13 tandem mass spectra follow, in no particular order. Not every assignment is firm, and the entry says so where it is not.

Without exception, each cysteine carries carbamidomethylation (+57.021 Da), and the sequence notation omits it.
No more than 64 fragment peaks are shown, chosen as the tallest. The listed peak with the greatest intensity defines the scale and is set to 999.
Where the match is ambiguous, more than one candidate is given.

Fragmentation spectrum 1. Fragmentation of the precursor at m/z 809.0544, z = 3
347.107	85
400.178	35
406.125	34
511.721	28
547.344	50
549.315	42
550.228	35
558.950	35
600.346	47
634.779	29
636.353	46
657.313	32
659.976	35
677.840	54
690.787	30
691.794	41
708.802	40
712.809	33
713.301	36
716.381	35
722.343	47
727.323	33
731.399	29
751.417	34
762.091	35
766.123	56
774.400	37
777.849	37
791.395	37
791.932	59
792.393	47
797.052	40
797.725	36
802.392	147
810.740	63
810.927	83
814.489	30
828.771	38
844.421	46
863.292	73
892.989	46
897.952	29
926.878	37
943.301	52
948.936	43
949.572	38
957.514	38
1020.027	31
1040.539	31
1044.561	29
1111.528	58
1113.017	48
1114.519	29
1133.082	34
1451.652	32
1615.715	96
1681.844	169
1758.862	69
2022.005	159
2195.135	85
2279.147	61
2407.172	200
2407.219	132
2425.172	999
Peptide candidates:
#1 CADGNILHTGDWKIDEAPLDGK - 0.90
What each peak is:
347.107	85	b3
400.178	35	?
406.125	34	?
511.721	28	b10-NH3²⁺
547.344	50	?
549.315	42	?
550.228	35	?
558.950	35	?
600.346	47	y6
634.779	29	?
636.353	46	y11²⁺
657.313	32	?
659.976	35	?
677.840	54	?
690.787	30	?
691.794	41	?
708.802	40	?
712.809	33	?
713.301	36	?
716.381	35	?
722.343	47	?
727.323	33	b7-NH3
731.399	29	?
751.417	34	?
762.091	35	?
766.123	56	?
774.400	37	?
777.849	37	?
791.395	37	b14²⁺
791.932	59	?
792.393	47	?
797.052	40	?
797.725	36	?
802.392	147	?
810.740	63	?
810.927	83	?
814.489	30	?
828.771	38	?
844.421	46	y8
863.292	73	?
892.989	46	?
897.952	29	y16²⁺
926.878	37	?
943.301	52	?
948.936	43	b17²⁺
949.572	38	?
957.514	38	y9
1020.027	31	?
1040.539	31	?
1044.561	29	?
1111.528	58	b20²⁺
1113.017	48	?
1114.519	29	?
1133.082	34	y21²⁺
1451.652	32	b13-NH3
1615.715	96	?
1681.844	169	y15
1758.862	69	?
2022.005	159	?
2195.135	85	?
2279.147	61	?
2407.172	200	?
2407.219	132	?
2425.172	999	parent

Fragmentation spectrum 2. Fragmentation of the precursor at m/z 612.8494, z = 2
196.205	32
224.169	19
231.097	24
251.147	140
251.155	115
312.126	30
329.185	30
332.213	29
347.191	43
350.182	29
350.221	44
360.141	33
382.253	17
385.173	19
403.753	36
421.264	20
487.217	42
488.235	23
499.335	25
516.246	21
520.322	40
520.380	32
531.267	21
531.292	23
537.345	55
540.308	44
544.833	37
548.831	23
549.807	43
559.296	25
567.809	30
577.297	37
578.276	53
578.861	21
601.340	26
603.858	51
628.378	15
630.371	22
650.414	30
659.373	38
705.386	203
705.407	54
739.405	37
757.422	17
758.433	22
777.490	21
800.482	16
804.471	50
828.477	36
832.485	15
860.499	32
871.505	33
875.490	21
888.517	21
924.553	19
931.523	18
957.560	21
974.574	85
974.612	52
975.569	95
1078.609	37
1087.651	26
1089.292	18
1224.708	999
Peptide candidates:
#1 HLVAVKTEEAK - 0.99
What each peak is:
196.205	32	?
224.169	19	?
231.097	24	?
251.147	140	b2
251.155	115	?
312.126	30	?
329.185	30	y3-H2O
332.213	29	b3-H2O
347.191	43	y3
350.182	29	?
350.221	44	b3
360.141	33	internal TEE
382.253	17	?
385.173	19	?
403.753	36	?
421.264	20	b4
487.217	42	?
488.235	23	?
499.335	25	?
516.246	21	?
520.322	40	b5
520.380	32	?
531.267	21	?
531.292	23	b10-NH3²⁺
537.345	55	?
540.308	44	?
544.833	37	?
548.831	23	?
549.807	43	?
559.296	25	?
567.809	30	?
577.297	37	y5
578.276	53	?
578.861	21	?
601.340	26	?
603.858	51	parent-H2O²⁺
628.378	15	?
630.371	22	?
650.414	30	?
659.373	38	?
705.386	203	y6
705.407	54	?
739.405	37	?
757.422	17	?
758.433	22	?
777.490	21	?
800.482	16	?
804.471	50	?
828.477	36	?
832.485	15	?
860.499	32	b8-H2O
871.505	33	?
875.490	21	y8
888.517	21	?
924.553	19	?
931.523	18	?
957.560	21	?
974.574	85	y9
974.612	52	?
975.569	95	y9+i
1078.609	37	b10
1087.651	26	y10
1089.292	18	?
1224.708	999	parent

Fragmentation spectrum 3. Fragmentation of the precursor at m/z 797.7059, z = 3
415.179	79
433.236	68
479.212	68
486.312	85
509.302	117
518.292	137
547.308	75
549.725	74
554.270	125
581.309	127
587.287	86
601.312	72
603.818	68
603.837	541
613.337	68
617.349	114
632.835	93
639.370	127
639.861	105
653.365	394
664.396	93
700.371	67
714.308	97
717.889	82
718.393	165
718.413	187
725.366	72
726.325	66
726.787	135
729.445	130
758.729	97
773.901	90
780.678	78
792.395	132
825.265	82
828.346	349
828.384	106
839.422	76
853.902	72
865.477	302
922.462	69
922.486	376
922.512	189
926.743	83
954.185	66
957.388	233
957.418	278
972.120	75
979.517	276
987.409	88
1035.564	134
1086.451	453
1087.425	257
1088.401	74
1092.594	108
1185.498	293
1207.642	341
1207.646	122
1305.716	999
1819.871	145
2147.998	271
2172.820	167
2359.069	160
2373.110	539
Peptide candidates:
#1 LRFEATFGLGNVEENCYM[Oxidation]PK - 0.99
What each peak is:
415.179	79	?
433.236	68	b7²⁺
479.212	68	?
486.312	85	?
509.302	117	?
518.292	137	b9²⁺
547.308	75	?
549.725	74	?
554.270	125	y4
581.309	127	?
587.287	86	?
601.312	72	?
603.818	68	b11²⁺
603.837	541	?
613.337	68	?
617.349	114	b5
632.835	93	?
639.370	127	?
639.861	105	?
653.365	394	b12²⁺
664.396	93	?
700.371	67	b6-H2O
714.308	97	y5
717.889	82	b13²⁺
718.393	165	b6
718.413	187	?
725.366	72	?
726.325	66	y12-H2O²⁺
726.787	135	?
729.445	130	?
758.729	97	?
773.901	90	b14-NH3²⁺
780.678	78	?
792.395	132	?
825.265	82	?
828.346	349	y6
828.384	106	y14-H2O²⁺
839.422	76	b15²⁺
853.902	72	?
865.477	302	b7
922.462	69	?
922.486	376	b8
922.512	189	?
926.743	83	?
954.185	66	?
957.388	233	y7
957.418	278	?
972.120	75	?
979.517	276	?
987.409	88	?
1035.564	134	b9
1086.451	453	y8
1087.425	257	?
1088.401	74	?
1092.594	108	b10
1185.498	293	y9
1207.642	341	?
1207.646	122	?
1305.716	999	b12
1819.871	145	b16-H2O
2147.998	271	b18
2172.820	167	?
2359.069	160	?
2373.110	539	?

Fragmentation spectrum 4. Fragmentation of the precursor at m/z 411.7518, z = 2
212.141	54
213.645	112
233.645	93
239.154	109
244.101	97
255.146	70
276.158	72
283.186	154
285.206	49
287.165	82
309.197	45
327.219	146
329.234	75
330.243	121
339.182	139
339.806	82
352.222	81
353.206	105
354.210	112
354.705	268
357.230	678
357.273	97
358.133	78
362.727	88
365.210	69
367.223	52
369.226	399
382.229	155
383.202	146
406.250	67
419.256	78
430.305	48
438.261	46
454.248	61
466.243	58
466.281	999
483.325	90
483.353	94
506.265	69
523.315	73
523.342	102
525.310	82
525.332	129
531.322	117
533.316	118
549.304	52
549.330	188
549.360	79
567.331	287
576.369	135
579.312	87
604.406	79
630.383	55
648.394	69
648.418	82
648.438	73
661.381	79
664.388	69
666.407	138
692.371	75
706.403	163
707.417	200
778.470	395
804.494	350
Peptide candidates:
#1 VRTPPPR - 0.90
What each peak is:
212.141	54	?
213.645	112	?
233.645	93	y4²⁺
239.154	109	b2-NH3
244.101	97	?
255.146	70	y2-NH3
276.158	72	?
283.186	154	?
285.206	49	?
287.165	82	?
309.197	45	?
327.219	146	?
329.234	75	a3
330.243	121	?
339.182	139	?
339.806	82	?
352.222	81	?
353.206	105	y6-H2O²⁺
354.210	112	?
354.705	268	?
357.230	678	b3
357.273	97	?
358.133	78	?
362.727	88	?
365.210	69	?
367.223	52	?
369.226	399	y3
382.229	155	?
383.202	146	?
406.250	67	?
419.256	78	?
430.305	48	?
438.261	46	?
454.248	61	?
466.243	58	?
466.281	999	y4
483.325	90	?
483.353	94	?
506.265	69	?
523.315	73	?
523.342	102	?
525.310	82	?
525.332	129	?
531.322	117	?
533.316	118	b5-H2O
549.304	52	?
549.330	188	y5-H2O
549.360	79	?
567.331	287	y5
576.369	135	?
579.312	87	?
604.406	79	?
630.383	55	b6-H2O
648.394	69	b6
648.418	82	?
648.438	73	?
661.381	79	?
664.388	69	?
666.407	138	?
692.371	75	?
706.403	163	y6-NH3
707.417	200	?
778.470	395	?
804.494	350	?

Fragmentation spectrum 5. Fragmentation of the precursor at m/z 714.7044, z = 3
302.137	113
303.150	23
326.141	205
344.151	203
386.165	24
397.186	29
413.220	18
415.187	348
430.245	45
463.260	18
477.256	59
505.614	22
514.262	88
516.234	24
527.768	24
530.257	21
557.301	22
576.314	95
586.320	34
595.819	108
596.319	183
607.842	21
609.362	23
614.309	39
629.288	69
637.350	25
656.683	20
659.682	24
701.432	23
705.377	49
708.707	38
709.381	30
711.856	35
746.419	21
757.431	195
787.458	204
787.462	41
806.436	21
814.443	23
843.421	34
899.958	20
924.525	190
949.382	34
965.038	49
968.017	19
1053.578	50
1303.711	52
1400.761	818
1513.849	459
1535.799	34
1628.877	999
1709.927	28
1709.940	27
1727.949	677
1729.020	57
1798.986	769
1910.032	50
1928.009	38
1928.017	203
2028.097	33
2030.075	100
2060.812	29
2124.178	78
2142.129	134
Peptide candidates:
#1 [Acetyl]-ATEAVDLPIHEHPLFPSAR - 0.99
What each peak is:
302.137	113	internal TEA
303.150	23	?
326.141	205	b3-H2O
344.151	203	b3
386.165	24	?
397.186	29	?
413.220	18	y4-NH3
415.187	348	b4
430.245	45	y4
463.260	18	?
477.256	59	internal PIHE
505.614	22	?
514.262	88	b5
516.234	24	?
527.768	24	?
530.257	21	?
557.301	22	?
576.314	95	?
586.320	34	?
595.819	108	y10²⁺
596.319	183	?
607.842	21	?
609.362	23	?
614.309	39	internal PIHEH
629.288	69	b6
637.350	25	?
656.683	20	?
659.682	24	?
701.432	23	?
705.377	49	?
708.707	38	parent-H2O³⁺
709.381	30	?
711.856	35	?
746.419	21	?
757.431	195	y13²⁺
787.458	204	y7
787.462	41	?
806.436	21	y14-NH3²⁺
814.443	23	?
843.421	34	?
899.958	20	?
924.525	190	y8
949.382	34	?
965.038	49	?
968.017	19	?
1053.578	50	?
1303.711	52	y11
1400.761	818	y12
1513.849	459	y13
1535.799	34	?
1628.877	999	y14
1709.927	28	y15-H2O
1709.940	27	?
1727.949	677	y15
1729.020	57	?
1798.986	769	y16
1910.032	50	y17-H2O
1928.009	38	?
1928.017	203	y17
2028.097	33	?
2030.075	100	?
2060.812	29	?
2124.178	78	?
2142.129	134	parent

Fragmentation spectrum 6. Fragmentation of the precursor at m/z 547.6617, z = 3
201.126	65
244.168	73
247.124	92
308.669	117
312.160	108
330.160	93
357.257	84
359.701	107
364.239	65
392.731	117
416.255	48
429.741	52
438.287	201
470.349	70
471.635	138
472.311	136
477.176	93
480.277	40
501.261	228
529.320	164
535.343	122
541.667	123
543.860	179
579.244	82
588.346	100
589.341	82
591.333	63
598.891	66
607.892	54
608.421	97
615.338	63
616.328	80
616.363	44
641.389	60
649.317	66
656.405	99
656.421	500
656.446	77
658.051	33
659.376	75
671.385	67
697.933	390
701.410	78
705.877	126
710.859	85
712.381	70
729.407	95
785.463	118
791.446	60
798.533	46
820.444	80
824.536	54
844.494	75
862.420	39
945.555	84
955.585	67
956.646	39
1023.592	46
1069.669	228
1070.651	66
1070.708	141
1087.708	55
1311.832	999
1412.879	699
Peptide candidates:
#1 DITPQGPVHILLIPK - 0.90
What each peak is:
201.126	65	a2
244.168	73	y2
247.124	92	?
308.669	117	?
312.160	108	b3-H2O
330.160	93	?
357.257	84	y3
359.701	107	?
364.239	65	internal HIL
392.731	117	?
416.255	48	?
429.741	52	?
438.287	201	?
470.349	70	?
471.635	138	y13³⁺
472.311	136	?
477.176	93	?
480.277	40	?
501.261	228	?
529.320	164	?
535.343	122	y10-NH3²⁺
541.667	123	parent-H2O³⁺
543.860	179	y10²⁺
579.244	82	?
588.346	100	?
589.341	82	?
591.333	63	?
598.891	66	?
607.892	54	y11²⁺
608.421	97	?
615.338	63	?
616.328	80	internal PQGPVH
616.363	44	?
641.389	60	?
649.317	66	?
656.405	99	?
656.421	500	y12²⁺
656.446	77	?
658.051	33	?
659.376	75	?
671.385	67	?
697.933	390	y13-H2O²⁺
701.410	78	?
705.877	126	?
710.859	85	?
712.381	70	?
729.407	95	?
785.463	118	?
791.446	60	?
798.533	46	?
820.444	80	?
824.536	54	?
844.494	75	?
862.420	39	?
945.555	84	?
955.585	67	?
956.646	39	?
1023.592	46	?
1069.669	228	?
1070.651	66	?
1070.708	141	?
1087.708	55	?
1311.832	999	y12
1412.879	699	y13

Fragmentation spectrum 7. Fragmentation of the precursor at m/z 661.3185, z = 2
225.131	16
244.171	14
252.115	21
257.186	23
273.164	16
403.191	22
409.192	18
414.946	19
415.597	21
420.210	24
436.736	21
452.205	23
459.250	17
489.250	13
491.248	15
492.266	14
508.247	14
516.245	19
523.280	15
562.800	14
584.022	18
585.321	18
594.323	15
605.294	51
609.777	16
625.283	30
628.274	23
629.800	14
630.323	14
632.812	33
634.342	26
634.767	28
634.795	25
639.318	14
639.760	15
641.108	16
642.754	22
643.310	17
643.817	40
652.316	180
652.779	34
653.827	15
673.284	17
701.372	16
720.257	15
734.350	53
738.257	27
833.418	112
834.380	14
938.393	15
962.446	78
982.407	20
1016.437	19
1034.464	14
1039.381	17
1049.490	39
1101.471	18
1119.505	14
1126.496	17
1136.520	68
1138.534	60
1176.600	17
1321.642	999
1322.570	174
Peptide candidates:
#1 GKSSEVENASGEK - 0.99
What each peak is:
225.131	16	?
244.171	14	?
252.115	21	?
257.186	23	?
273.164	16	?
403.191	22	y4-NH3
409.192	18	?
414.946	19	?
415.597	21	?
420.210	24	y4
436.736	21	?
452.205	23	?
459.250	17	?
489.250	13	?
491.248	15	y5
492.266	14	?
508.247	14	?
516.245	19	y10-H2O²⁺
523.280	15	?
562.800	14	?
584.022	18	?
585.321	18	?
594.323	15	?
605.294	51	y6
609.777	16	?
625.283	30	?
628.274	23	?
629.800	14	?
630.323	14	?
632.812	33	y12²⁺
634.342	26	?
634.767	28	?
634.795	25	?
639.318	14	?
639.760	15	?
641.108	16	?
642.754	22	?
643.310	17	?
643.817	40	?
652.316	180	parent-H2O²⁺
652.779	34	?
653.827	15	?
673.284	17	?
701.372	16	?
720.257	15	?
734.350	53	y7
738.257	27	?
833.418	112	y8
834.380	14	?
938.393	15	?
962.446	78	y9
982.407	20	?
1016.437	19	?
1034.464	14	?
1039.381	17	?
1049.490	39	y10
1101.471	18	?
1119.505	14	y11-NH3
1126.496	17	?
1136.520	68	y11
1138.534	60	?
1176.600	17	?
1321.642	999	parent
1322.570	174	?

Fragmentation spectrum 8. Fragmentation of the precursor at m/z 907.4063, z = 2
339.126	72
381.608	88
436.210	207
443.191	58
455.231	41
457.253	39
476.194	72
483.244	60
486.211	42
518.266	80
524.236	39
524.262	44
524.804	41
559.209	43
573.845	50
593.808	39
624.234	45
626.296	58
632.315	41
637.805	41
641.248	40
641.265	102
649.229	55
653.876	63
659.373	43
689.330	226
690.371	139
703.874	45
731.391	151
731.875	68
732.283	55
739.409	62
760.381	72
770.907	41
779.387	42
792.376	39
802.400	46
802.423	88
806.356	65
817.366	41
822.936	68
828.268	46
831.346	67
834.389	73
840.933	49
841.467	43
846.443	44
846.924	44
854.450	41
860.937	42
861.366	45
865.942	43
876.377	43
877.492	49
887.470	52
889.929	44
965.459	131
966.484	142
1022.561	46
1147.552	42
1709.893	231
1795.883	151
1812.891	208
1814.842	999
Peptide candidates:
#1 [Acetyl]-SGTSNCTVYIGNVDER - 0.90
What each peak is:
339.126	72	?
381.608	88	?
436.210	207	?
443.191	58	?
455.231	41	?
457.253	39	?
476.194	72	?
483.244	60	y8²⁺
486.211	42	?
518.266	80	y4
524.236	39	?
524.262	44	y9-NH3²⁺
524.804	41	?
559.209	43	?
573.845	50	?
593.808	39	?
624.234	45	?
626.296	58	?
632.315	41	y5
637.805	41	?
641.248	40	?
641.265	102	?
649.229	55	b6
653.876	63	?
659.373	43	?
689.330	226	y6
690.371	139	?
703.874	45	?
731.391	151	?
731.875	68	?
732.283	55	b7-H2O
739.409	62	?
760.381	72	?
770.907	41	?
779.387	42	?
792.376	39	?
802.400	46	y7
802.423	88	?
806.356	65	?
817.366	41	?
822.936	68	?
828.268	46	?
831.346	67	b8-H2O
834.389	73	y15-NH3²⁺
840.933	49	?
841.467	43	?
846.443	44	?
846.924	44	?
854.450	41	?
860.937	42	?
861.366	45	?
865.942	43	?
876.377	43	?
877.492	49	?
887.470	52	?
889.929	44	?
965.459	131	y8
966.484	142	?
1022.561	46	?
1147.552	42	y10-H2O
1709.893	231	?
1795.883	151	?
1812.891	208	?
1814.842	999	?

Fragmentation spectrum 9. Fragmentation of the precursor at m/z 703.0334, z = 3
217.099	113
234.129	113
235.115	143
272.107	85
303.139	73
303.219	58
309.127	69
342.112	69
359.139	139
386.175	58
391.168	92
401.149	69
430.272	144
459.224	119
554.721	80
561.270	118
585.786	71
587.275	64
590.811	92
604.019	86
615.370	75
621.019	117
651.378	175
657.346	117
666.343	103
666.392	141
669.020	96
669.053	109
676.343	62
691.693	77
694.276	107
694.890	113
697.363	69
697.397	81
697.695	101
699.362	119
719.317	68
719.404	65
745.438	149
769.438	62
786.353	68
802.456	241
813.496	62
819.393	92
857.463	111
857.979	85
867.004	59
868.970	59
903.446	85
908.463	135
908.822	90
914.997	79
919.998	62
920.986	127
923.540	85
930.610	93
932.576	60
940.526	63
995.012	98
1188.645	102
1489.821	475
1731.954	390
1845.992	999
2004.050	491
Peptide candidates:
#1 NFNEITSIEEAKELWKR - 0.90
What each peak is:
217.099	113	?
234.129	113	a2
235.115	143	?
272.107	85	?
303.139	73	?
303.219	58	y2
309.127	69	?
342.112	69	?
359.139	139	b3-NH3
386.175	58	?
391.168	92	internal FNE
401.149	69	?
430.272	144	y6²⁺
459.224	119	?
554.721	80	?
561.270	118	?
585.786	71	?
587.275	64	?
590.811	92	?
604.019	86	?
615.370	75	?
621.019	117	?
651.378	175	y10²⁺
657.346	117	?
666.343	103	?
666.392	141	?
669.020	96	?
669.053	109	?
676.343	62	?
691.693	77	?
694.276	107	?
694.890	113	y11²⁺
697.363	69	parent-NH3³⁺
697.397	81	?
697.695	101	parent-NH3³⁺+i
699.362	119	?
719.317	68	?
719.404	65	?
745.438	149	?
769.438	62	?
786.353	68	?
802.456	241	?
813.496	62	?
819.393	92	?
857.463	111	y14-H2O²⁺
857.979	85	?
867.004	59	?
868.970	59	?
903.446	85	?
908.463	135	?
908.822	90	?
914.997	79	y15-NH3²⁺
919.998	62	?
920.986	127	?
923.540	85	?
930.610	93	?
932.576	60	?
940.526	63	?
995.012	98	?
1188.645	102	y9
1489.821	475	y12
1731.954	390	y14
1845.992	999	y15
2004.050	491	?

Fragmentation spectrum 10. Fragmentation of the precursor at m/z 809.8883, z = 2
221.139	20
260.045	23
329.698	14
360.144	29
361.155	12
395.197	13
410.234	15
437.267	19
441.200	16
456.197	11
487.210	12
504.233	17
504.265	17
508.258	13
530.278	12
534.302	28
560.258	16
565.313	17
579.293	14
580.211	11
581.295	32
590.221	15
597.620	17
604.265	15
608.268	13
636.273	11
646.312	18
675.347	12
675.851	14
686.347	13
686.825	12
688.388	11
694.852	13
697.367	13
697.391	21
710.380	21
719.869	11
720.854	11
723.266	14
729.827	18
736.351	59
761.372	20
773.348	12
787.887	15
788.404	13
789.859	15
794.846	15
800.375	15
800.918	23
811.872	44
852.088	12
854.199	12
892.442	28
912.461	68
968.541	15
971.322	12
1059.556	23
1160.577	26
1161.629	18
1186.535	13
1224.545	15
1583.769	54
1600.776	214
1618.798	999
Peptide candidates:
#1 ETEVTFNTYSSGKR - 0.90
What each peak is:
221.139	20	?
260.045	23	?
329.698	14	?
360.144	29	b3
361.155	12	?
395.197	13	?
410.234	15	?
437.267	19	?
441.200	16	b4-H2O
456.197	11	?
487.210	12	?
504.233	17	?
504.265	17	?
508.258	13	?
530.278	12	?
534.302	28	y5
560.258	16	b5
565.313	17	?
579.293	14	?
580.211	11	?
581.295	32	?
590.221	15	?
597.620	17	?
604.265	15	?
608.268	13	?
636.273	11	?
646.312	18	?
675.347	12	?
675.851	14	?
686.347	13	?
686.825	12	?
688.388	11	?
694.852	13	y12²⁺
697.367	13	y6
697.391	21	?
710.380	21	?
719.869	11	?
720.854	11	?
723.266	14	?
729.827	18	?
736.351	59	?
761.372	20	?
773.348	12	?
787.887	15	?
788.404	13	?
789.859	15	?
794.846	15	?
800.375	15	?
800.918	23	?
811.872	44	?
852.088	12	?
854.199	12	?
892.442	28	?
912.461	68	y8
968.541	15	?
971.322	12	?
1059.556	23	?
1160.577	26	y10
1161.629	18	?
1186.535	13	?
1224.545	15	?
1583.769	54	?
1600.776	214	?
1618.798	999	?

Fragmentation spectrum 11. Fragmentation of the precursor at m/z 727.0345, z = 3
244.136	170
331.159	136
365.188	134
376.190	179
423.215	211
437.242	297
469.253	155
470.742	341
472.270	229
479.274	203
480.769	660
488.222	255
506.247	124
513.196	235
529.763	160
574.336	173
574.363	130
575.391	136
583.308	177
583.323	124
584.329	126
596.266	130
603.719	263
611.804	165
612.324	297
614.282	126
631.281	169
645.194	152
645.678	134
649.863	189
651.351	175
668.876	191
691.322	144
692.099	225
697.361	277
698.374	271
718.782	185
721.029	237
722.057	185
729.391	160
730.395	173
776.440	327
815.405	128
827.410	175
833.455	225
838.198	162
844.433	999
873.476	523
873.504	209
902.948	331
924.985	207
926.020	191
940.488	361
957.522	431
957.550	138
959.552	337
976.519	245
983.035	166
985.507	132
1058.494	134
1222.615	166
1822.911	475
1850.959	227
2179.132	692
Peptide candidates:
#1 DLKPENFLFDSPSDDAKLK - 0.90
What each peak is:
244.136	170	?
331.159	136	?
365.188	134	?
376.190	179	internal LFD
423.215	211	?
437.242	297	y8²⁺
469.253	155	?
470.742	341	b8-NH3²⁺
472.270	229	?
479.274	203	?
480.769	660	?
488.222	255	internal PENF
506.247	124	?
513.196	235	?
529.763	160	y10-NH3²⁺
574.336	173	?
574.363	130	y5
575.391	136	?
583.308	177	b5
583.323	124	?
584.329	126	?
596.266	130	?
603.719	263	?
611.804	165	y11²⁺
612.324	297	?
614.282	126	internal PSDDAK
631.281	169	?
645.194	152	?
645.678	134	?
649.863	189	?
651.351	175	?
668.876	191	?
691.322	144	?
692.099	225	?
697.361	277	b6
698.374	271	?
718.782	185	?
721.029	237	parent-H2O³⁺
722.057	185	?
729.391	160	?
730.395	173	?
776.440	327	y7
815.405	128	?
827.410	175	b7-NH3
833.455	225	?
838.198	162	?
844.433	999	b7
873.476	523	y8
873.504	209	?
902.948	331	y16-H2O²⁺
924.985	207	?
926.020	191	?
940.488	361	b8-NH3
957.522	431	b8
957.550	138	?
959.552	337	?
976.519	245	?
983.035	166	?
985.507	132	?
1058.494	134	y10-NH3
1222.615	166	y11
1822.911	475	y16
1850.959	227	?
2179.132	692	parent

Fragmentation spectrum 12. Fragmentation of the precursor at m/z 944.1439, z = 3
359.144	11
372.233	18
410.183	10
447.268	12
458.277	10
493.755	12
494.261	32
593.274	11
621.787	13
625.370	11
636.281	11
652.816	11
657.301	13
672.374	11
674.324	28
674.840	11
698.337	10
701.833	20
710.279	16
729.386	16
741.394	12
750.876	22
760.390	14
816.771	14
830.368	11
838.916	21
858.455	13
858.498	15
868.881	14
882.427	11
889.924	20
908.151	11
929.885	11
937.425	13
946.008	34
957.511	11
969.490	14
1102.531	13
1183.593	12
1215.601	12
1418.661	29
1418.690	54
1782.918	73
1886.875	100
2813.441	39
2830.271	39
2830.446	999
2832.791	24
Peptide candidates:
#1 NNGTIIRYDDNAAVVIDQEGNPKGTR - 0.60
#2 another sequence or form - 0.40
What each peak is:
359.144	11	?
372.233	18	?
410.183	10	?
447.268	12	?
458.277	10	?
493.755	12	y9²⁺
494.261	32	?
593.274	11	?
621.787	13	?
625.370	11	?
636.281	11	?
652.816	11	?
657.301	13	?
672.374	11	y6
674.324	28	b12²⁺
674.840	11	?
698.337	10	?
701.833	20	?
710.279	16	?
729.386	16	y7
741.394	12	?
750.876	22	?
760.390	14	?
816.771	14	?
830.368	11	?
838.916	21	?
858.455	13	y8
858.498	15	?
868.881	14	?
882.427	11	?
889.924	20	?
908.151	11	?
929.885	11	?
937.425	13	?
946.008	34	?
957.511	11	?
969.490	14	y9-NH3
1102.531	13	?
1183.593	12	?
1215.601	12	?
1418.661	29	b13
1418.690	54	?
1782.918	73	?
1886.875	100	?
2813.441	39	?
2830.271	39	?
2830.446	999	?
2832.791	24	?

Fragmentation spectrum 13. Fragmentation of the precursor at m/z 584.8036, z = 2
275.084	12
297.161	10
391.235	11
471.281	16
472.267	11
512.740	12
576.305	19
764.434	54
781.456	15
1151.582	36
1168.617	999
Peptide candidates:
#1 NCLPGRPAQR - 0.60
#2 another sequence or form - 0.40
What each peak is:
275.084	12	b2
297.161	10	?
391.235	11	?
471.281	16	?
472.267	11	?
512.740	12	?
576.305	19	?
764.434	54	?
781.456	15	y7
1151.582	36	?
1168.617	999	?

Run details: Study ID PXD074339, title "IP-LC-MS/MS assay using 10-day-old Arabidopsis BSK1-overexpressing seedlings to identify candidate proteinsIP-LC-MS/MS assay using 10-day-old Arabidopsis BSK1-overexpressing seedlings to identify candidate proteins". The sample under study is from Arabidopsis thaliana. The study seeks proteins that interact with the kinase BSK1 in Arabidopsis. Conditions of this sample: material: seedlings; time: 10 days; extract: anti-GFP immunoprecipitation. Enzymatic digestion was performed using trypsin. Instrument used: timsTOF Pro. Fragmentation used: CID.